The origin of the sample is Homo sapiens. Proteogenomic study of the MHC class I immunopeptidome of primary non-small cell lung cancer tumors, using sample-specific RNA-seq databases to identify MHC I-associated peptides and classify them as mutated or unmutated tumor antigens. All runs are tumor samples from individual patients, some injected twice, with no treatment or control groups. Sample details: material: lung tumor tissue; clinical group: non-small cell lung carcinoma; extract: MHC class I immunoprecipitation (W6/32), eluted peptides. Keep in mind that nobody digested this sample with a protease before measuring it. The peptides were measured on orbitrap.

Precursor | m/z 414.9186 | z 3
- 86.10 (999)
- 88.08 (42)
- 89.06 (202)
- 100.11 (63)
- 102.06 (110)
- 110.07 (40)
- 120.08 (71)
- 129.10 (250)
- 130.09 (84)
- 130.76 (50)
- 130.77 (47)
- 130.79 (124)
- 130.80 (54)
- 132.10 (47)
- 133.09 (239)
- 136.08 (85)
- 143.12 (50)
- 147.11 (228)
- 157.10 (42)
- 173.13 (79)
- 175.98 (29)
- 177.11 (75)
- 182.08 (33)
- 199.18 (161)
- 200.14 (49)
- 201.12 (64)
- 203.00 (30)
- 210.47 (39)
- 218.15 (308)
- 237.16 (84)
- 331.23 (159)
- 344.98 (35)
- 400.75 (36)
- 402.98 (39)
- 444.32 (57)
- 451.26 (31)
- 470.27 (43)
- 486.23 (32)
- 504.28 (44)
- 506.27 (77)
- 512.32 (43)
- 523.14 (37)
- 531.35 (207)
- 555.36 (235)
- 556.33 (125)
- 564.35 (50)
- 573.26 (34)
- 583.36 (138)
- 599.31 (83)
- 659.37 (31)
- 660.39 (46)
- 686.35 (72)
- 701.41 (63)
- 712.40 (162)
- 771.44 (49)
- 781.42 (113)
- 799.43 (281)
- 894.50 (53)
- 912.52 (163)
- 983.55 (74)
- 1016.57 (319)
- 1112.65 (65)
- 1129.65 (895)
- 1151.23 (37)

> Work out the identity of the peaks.
imm L/I = 86.10 | imm E = 102.06 | y1-H2O = 129.10 | y1-NH3 = 130.09 | y1 = 147.11 | a2 = 199.18 | y2-H2O = 200.14 | y2-NH3 = 201.12 | y2 = 218.15 | y3 = 331.23 | y4 = 444.32 | LREA internal = 470.27 | REAE internal = 486.23 | b4 = 512.32 | y5 = 531.35 | a5 = 555.36 | y10-H2O^2 = 556.33 | b5 = 583.36 | y6 = 660.39 | b6 = 712.40 | a7 = 771.44 | b7-H2O = 781.42 | b7 = 799.43 | b8-H2O = 894.50 | b8 = 912.52 | y9 = 1016.57 | y10 = 1129.65

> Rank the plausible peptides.
LLREAESLIAK
P(correct): 99%

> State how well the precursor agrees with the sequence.
The deviation from the calculated m/z of 414.9187 is -0.3 ppm.

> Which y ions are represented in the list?
y1, y2, y3, y4, y5, y6, y9 and y10.